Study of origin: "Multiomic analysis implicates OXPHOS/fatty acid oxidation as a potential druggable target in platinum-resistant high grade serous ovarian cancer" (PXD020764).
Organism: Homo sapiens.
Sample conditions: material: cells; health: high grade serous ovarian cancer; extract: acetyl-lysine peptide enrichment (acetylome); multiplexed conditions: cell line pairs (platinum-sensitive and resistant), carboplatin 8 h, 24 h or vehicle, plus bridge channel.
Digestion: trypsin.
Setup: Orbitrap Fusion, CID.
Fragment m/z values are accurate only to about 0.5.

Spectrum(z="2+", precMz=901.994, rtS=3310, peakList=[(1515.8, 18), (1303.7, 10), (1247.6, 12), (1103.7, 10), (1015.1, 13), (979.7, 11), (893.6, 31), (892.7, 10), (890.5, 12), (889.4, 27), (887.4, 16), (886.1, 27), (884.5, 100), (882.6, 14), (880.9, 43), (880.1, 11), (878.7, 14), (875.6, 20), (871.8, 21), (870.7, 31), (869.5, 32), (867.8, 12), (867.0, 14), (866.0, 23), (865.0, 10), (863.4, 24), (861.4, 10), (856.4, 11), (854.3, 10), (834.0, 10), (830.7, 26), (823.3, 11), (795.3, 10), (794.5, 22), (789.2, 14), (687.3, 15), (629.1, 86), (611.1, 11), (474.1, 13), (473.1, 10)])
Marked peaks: 473.1 y(7)++ or a(3)+, 687.3 y(5)+
Best match: (tmt)-GTITVSAQELK(ac)DNR 60%; else (tmt)-AEISGVQGSETQVLR 5%